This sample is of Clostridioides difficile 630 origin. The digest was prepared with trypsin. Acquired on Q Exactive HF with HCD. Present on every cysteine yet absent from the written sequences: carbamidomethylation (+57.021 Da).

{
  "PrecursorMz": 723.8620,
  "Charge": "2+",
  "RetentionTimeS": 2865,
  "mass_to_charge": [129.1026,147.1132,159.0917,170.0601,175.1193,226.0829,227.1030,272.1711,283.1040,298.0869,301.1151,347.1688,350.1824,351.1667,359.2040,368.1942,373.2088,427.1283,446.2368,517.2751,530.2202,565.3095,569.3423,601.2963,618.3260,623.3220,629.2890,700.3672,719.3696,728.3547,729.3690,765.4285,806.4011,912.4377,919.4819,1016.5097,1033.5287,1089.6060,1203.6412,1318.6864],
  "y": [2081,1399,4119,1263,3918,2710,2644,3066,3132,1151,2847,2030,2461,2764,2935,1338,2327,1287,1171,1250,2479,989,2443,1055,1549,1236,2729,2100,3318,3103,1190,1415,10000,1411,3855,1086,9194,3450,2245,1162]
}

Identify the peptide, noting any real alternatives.
ENGINLSTTAVGDR
Estimated confidence: firm, 99%
Alternatives: n/a

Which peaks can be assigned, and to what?
175.1193 [y1]; 226.0829 [b2-H2O]; 283.1040 [b3-H2O]; 301.1151 [b3]; 347.1688 [y3]; 373.2088 [int(TTAV)]; 446.2368 [y4]; 517.2751 [y5]; 601.2963 [y6-NH3]; 618.3260 [y6]; 623.3220 [b6-H2O]; 700.3672 [a7]; 719.3696 [y7]; 728.3547 [b7]; 806.4011 [y8]; 912.4377 [b9-H2O]; 919.4819 [y9]; 1016.5097 [y10-NH3]; 1033.5287 [y10]; 1203.6412 [y12]

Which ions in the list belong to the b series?
b3 and b7.